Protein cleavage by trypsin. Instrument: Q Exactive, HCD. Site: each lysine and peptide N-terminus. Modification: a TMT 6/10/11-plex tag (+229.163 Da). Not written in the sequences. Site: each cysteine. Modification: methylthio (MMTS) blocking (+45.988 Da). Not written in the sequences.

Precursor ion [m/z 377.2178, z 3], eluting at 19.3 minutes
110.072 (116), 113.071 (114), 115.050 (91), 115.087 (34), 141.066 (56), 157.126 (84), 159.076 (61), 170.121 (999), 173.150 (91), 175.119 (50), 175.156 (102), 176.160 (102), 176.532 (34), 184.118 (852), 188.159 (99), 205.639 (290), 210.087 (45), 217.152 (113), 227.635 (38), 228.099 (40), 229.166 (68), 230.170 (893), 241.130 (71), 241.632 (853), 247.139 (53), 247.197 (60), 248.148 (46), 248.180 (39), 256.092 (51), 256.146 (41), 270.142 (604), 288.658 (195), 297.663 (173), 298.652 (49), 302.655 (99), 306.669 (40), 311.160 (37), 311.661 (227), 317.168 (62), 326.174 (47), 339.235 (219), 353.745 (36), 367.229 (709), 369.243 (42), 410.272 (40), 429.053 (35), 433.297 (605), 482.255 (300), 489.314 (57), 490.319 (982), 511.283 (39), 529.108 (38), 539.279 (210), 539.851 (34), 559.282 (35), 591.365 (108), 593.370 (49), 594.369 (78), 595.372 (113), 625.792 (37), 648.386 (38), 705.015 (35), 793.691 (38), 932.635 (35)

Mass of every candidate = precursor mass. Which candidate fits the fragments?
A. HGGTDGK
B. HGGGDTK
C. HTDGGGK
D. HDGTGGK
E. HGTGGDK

It is D, HDGTGGK. Count the b and y ions that match: 4 for A, 2 for B, 5 for C, 11 for D and 2 for E.

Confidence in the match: 0.95
Annotation: 110.072 is immonium H | 115.050 is internal GG | 141.066 is internal GT-H2O | 159.076 is internal GT | 184.118 is b1^2 | 217.152 is y2^2 | 230.170 is intact tag | 241.632 is b2^2 | 270.142 is b3^2 | 311.661 is b4-H2O^2 | 339.235 is a1 | 367.229 is b1 | 433.297 is y2 | 482.255 is b2 | 490.319 is y3 | 511.283 is a3 | 539.279 is b3 | 591.365 is y4 | 648.386 is y5